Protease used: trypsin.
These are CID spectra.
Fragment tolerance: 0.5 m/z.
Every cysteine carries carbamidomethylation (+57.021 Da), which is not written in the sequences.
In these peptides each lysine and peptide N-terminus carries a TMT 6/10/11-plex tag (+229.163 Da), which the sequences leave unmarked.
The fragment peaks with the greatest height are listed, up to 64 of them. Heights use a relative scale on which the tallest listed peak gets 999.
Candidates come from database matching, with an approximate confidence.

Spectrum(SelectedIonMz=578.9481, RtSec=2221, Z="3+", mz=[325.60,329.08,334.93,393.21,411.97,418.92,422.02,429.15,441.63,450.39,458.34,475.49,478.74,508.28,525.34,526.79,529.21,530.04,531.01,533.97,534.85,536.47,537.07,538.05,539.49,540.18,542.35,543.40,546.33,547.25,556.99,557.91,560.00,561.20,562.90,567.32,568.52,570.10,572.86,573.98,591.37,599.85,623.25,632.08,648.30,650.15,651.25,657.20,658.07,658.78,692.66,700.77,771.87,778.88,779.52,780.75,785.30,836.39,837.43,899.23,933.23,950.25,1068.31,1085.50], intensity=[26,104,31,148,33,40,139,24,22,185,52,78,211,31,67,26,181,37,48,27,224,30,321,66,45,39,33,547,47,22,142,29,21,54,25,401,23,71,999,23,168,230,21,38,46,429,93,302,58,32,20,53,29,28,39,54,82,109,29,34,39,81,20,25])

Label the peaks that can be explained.
329.08 [b4++], 334.93 [y2], 393.21 [b5++], 422.02 [y3], 450.39 [b6++], 478.74 [b7++], 529.21 [b3], 530.04 [b3 M+1], 537.07 [y4], 538.05 [y4 M+1], 543.40 [b8++], 572.86 [parent-H2O+++], 599.85 [b9++], 650.15 [y5], 651.25 [y5 M+1], 657.20 [b10++ or b4], 700.77 [b11++], 780.75 [b12++], 785.30 [b5], 836.39 [y7], 837.43 [y7 M+1], 950.25 [y8], 1085.50 [b8]

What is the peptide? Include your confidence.
DLAQQNGELDSCR
Confidence: firm, 99%